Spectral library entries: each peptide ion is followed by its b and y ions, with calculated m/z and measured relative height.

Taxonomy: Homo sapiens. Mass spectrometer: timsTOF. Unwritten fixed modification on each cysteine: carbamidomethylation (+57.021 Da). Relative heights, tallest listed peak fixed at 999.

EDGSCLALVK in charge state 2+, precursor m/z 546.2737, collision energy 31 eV
245.077, int 796 b2
246.181, int 879 y2
359.265, int 999 y3
389.130, int 221 b4
430.302, int 601 y4
543.386, int 685 y5
703.417, int 575 y6
733.282, int 858 b7
790.449, int 402 y7
847.471, int 769 y8
962.498, int 314 y9

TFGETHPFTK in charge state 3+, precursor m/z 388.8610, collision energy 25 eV
248.160, int 311 y2
315.174, int 272 y5^2
365.698, int 999 y6^2
395.229, int 298 y3
458.730, int 675 y8^2
492.282, int 532 y4
629.341, int 467 y5
730.388, int 227 y6
770.347, int 500 b7
859.431, int 402 y7
916.452, int 292 y8

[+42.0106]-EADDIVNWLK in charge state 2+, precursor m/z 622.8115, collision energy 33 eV
243.098, int 357 b2
260.197, int 292 y2
358.124, int 223 b3
446.276, int 309 y3
473.151, int 388 b4
560.319, int 127 y4
586.235, int 457 b5
659.388, int 814 y5
685.304, int 158 b6
772.472, int 388 y6
799.347, int 333 b7
887.499, int 220 y7
985.426, int 127 b8
1002.525, int 999 y8
1073.563, int 295 y9

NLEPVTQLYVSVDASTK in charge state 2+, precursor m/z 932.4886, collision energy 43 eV
228.134, int 371 b2
357.177, int 999 b3
553.298, int 738 b5
1507.800, int 281 y14
1636.843, int 301 y15

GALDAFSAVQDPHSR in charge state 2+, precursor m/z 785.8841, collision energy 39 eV
242.150, int 79 b3
262.151, int 145 y2
357.177, int 262 b4
399.210, int 88 y3
428.214, int 723 b5
496.263, int 999 y4
575.282, int 539 b6
611.290, int 267 y5
662.314, int 258 b7
733.352, int 79 b8
739.348, int 474 y6
832.420, int 220 b9
838.417, int 538 y7
909.454, int 300 y8
960.479, int 158 b10
996.486, int 646 y9
1075.505, int 181 b11
1143.554, int 338 y10
1214.591, int 202 y11
1309.617, int 98 b13
1329.618, int 176 y12
1396.649, int 143 b14

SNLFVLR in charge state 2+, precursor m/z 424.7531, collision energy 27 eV
288.203, int 142 y2
315.166, int 129 b3
387.271, int 215 y3
462.235, int 122 b4
534.340, int 999 y4
647.424, int 133 y5
761.467, int 196 y6

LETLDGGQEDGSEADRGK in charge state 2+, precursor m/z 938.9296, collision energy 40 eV
344.182, int 717 b3
457.266, int 785 b4
546.299, int 811 y5
572.293, int 999 b5
762.374, int 623 y7
934.422, int 939 y9
943.437, int 640 b9
1058.464, int 435 b10
1305.567, int 777 y13

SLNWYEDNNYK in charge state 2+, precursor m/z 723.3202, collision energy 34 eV
501.246, int 999 b4
653.289, int 370 y5
664.309, int 340 b5
782.332, int 470 y6
945.395, int 360 y7
1131.474, int 410 y8
1245.517, int 330 y9

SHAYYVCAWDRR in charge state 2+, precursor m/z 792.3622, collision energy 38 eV
225.098, int 763 b2
296.135, int 562 b3
331.220, int 694 y2
446.247, int 999 y3
459.199, int 562 b4
622.262, int 291 b5
721.330, int 305 b6
952.398, int 264 b8
962.463, int 527 y7
1253.504, int 645 b10

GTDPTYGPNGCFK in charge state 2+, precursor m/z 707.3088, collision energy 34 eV
274.103, int 390 b3
371.156, int 390 b4
454.212, int 269 y3
472.204, int 487 b5
511.233, int 360 y4
625.276, int 314 y5
635.267, int 578 b6
692.289, int 314 b7
722.329, int 715 y6
779.350, int 999 y7
942.414, int 365 y8
1043.462, int 451 y9
1140.514, int 152 y10
1267.505, int 264 b12

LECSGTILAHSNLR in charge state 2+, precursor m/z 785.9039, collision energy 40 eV
243.134, int 881 b2
402.246, int 774 y3
403.165, int 353 b3
489.278, int 862 y4
490.197, int 656 b4
547.218, int 627 b5
626.337, int 548 y5
648.266, int 480 b6
697.374, int 539 y6
761.350, int 548 b7
810.458, int 999 y7
874.434, int 441 b8
923.542, int 744 y8
945.471, int 401 b9
1024.590, int 676 y9
1081.611, int 666 y10
1168.643, int 362 y11
1283.605, int 294 b12
1328.674, int 450 y12

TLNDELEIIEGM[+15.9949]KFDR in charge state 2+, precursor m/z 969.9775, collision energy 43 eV
329.182, int 715 b3
437.214, int 453 y3
444.209, int 389 b4
573.251, int 436 b5
769.366, int 459 y6
815.378, int 389 b7
898.409, int 558 y7
928.462, int 349 b8
1011.493, int 999 y8
1041.546, int 383 b9
1124.577, int 465 y9
1227.610, int 349 b11
1253.620, int 343 y10
1366.703, int 192 y11